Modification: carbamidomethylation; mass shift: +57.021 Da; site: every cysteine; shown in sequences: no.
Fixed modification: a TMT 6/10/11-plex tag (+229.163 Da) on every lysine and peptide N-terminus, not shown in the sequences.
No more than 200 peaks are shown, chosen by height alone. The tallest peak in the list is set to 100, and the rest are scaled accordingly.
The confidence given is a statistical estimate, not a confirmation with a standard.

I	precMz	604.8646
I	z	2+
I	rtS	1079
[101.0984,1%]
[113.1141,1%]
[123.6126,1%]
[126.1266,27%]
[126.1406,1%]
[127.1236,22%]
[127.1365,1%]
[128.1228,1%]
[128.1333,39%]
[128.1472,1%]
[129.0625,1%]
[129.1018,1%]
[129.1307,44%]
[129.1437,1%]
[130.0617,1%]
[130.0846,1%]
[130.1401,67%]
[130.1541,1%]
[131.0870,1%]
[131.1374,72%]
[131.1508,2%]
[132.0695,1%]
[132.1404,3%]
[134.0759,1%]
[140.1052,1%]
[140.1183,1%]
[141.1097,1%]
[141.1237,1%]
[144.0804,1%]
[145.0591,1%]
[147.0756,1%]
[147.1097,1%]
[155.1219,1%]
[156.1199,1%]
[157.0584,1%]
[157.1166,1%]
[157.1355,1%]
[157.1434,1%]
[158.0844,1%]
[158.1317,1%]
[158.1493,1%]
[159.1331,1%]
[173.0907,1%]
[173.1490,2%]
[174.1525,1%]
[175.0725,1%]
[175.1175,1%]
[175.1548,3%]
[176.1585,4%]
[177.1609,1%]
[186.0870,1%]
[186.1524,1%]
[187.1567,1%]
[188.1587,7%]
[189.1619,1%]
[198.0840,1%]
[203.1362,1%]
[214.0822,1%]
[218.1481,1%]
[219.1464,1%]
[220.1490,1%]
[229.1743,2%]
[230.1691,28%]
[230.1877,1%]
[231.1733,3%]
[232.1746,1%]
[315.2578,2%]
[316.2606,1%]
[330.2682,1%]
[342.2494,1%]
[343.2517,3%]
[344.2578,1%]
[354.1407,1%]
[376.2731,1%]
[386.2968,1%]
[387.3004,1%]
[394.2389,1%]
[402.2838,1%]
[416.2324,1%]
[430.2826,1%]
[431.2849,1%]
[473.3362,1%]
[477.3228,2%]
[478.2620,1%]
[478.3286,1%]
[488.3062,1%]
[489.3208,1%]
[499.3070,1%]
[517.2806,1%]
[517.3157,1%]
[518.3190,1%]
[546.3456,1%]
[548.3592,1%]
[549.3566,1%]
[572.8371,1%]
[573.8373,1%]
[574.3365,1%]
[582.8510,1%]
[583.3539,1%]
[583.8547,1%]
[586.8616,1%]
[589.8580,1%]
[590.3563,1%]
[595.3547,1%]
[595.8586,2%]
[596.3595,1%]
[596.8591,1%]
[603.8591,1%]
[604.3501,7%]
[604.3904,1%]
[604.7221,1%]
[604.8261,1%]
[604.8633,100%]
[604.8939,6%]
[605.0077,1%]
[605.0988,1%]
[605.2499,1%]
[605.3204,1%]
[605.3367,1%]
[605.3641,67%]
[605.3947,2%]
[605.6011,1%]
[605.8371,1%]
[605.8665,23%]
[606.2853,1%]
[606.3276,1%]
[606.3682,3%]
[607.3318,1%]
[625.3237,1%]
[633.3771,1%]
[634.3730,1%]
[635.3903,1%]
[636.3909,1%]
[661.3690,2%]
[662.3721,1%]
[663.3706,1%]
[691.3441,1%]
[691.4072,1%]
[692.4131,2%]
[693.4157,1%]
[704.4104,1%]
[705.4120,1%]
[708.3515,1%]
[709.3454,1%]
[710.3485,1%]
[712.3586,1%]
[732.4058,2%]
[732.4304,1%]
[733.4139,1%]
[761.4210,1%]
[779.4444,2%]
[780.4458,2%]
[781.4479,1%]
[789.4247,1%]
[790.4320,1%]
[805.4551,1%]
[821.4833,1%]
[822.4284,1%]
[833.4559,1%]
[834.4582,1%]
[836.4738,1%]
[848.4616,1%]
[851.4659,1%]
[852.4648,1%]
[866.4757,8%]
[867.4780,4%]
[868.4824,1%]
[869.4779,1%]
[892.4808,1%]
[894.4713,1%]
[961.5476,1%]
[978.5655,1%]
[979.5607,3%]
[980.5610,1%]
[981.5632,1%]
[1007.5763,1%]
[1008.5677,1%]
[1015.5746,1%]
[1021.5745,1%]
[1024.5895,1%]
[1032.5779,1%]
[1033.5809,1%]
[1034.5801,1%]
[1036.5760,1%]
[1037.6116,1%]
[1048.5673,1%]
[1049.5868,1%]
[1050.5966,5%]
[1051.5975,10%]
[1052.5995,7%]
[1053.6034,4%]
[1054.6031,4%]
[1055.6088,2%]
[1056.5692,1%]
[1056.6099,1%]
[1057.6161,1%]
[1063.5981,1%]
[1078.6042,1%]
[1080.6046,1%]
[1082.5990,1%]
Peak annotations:
376.2731,y1
477.3228,y2
548.3592,y3
635.3903,y4
692.4131,y5
779.4444,y6
866.4757,y7
343.2517,b1
430.2826,b2
517.3157,b3
574.3365,b4
661.3690,b5
732.4058,b6
833.4559,b7
848.4616,y7-H2O
499.3070,b3-H2O
315.2578,a1
489.3208,a3
546.3456,a4
633.3771,a5
704.4104,a6
805.4551,a7
595.8586,parent-H2O^2+
604.8633,parent^2+
230.1691,tag ion
126.1266,reporter
127.1236,reporter
127.1365,reporter
128.1228,reporter
128.1333,reporter
129.1307,reporter
129.1437,reporter
130.1401,reporter
131.1374,reporter
131.1508,reporter
132.1404,reporter isotope
231.1733,tag ion isotope
232.1746,tag ion 2nd isotope
316.2606,a1 isotope
344.2578,b1 isotope
431.2849,b2 isotope
478.3286,y2 isotope
518.3190,b3 isotope
596.3595,parent-H2O^2+ isotope
596.8591,parent-H2O^2+ 2nd isotope
636.3909,y4 isotope
662.3721,b5 isotope
663.3706,b5 2nd isotope
693.4157,y5 isotope
705.4120,a6 isotope
733.4139,b6 isotope
780.4458,y6 isotope
781.4479,y6 2nd isotope
834.4582,b7 isotope
867.4780,y7 isotope
868.4824,y7 2nd isotope
869.4779,y7 3rd isotope
Possible identities:
1) ISSGSATK	almost certain, 99%
Elemental formula: C46[13C]8H95N11[15N]2O17; Intensity explained: 70%; Backbone bonds with an ion: 7 of 7; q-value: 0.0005; From protein: Translocon-associated protein subunit beta (HaLaN_10007, A0A699Z540); Residues: 101-108; Observed mass: 1207.715 Da; Order not shown by the fragments: none

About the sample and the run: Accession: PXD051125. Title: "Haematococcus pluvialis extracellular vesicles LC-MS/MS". The sample: organism: Haematococcus pluvialis; material: extracellular vesicles from culture medium; treatment: high light (350 µmol/m2/s) and sodium acetate (45 mM) stress; extract: exosome protein extraction kit, tryptic peptides; method: TMT labelling, HPLC fractionation, LC-MS/MS. Proteins were cut into peptides with trypsin.